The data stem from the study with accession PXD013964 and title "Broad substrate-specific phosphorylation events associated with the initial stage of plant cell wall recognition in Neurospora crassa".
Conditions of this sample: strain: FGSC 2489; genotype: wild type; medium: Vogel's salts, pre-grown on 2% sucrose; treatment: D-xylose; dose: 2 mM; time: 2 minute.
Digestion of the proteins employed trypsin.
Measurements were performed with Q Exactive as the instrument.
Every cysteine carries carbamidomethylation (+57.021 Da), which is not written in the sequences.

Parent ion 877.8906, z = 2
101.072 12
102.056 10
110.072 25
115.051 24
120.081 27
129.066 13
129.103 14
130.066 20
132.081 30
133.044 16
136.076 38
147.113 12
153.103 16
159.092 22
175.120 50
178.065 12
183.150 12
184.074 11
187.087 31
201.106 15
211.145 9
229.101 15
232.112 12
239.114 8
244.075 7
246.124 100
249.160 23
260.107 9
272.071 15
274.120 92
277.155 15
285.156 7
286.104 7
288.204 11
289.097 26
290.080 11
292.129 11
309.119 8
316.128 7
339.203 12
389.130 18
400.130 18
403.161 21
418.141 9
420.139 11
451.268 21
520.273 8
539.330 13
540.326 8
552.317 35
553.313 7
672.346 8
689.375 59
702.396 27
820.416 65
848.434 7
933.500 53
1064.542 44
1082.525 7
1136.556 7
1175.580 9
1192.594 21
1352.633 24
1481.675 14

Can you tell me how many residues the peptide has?
Residue count: 13.

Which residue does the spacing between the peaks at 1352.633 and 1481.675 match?
The spacing of 129.042 matches glutamate (E), whose residue mass is 129.043.

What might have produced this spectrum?
1. SWECQMLMHTYLR (confidence 99%)

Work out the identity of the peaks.
immonium Q 101.07
immonium E 102.06
immonium H 110.07
immonium C(cam) 133.04
immonium Y 136.08
immonium W 159.09
y1 175.12
int(QM-CO) 232.11
int(HT) 239.11
a2 246.12
int(YL-CO) 249.16
int(QM) 260.11
int(EC-H2O) 272.07
b2 274.12
int(YL) 277.16
y2 288.20
int(CQ) 289.10
int(EC) 290.08
int(WE) 316.13
int(ECQ-H2O) 400.13
b3 403.16
int(ECQ) 418.14
int(CQM) 420.14
y3 451.27
y4 552.32
y5-NH3 672.35
y5 689.38
y6 820.42
y7 933.50
y8 1064.54
y9-NH3 1175.58
y9 1192.59
y10 1352.63
y11 1481.68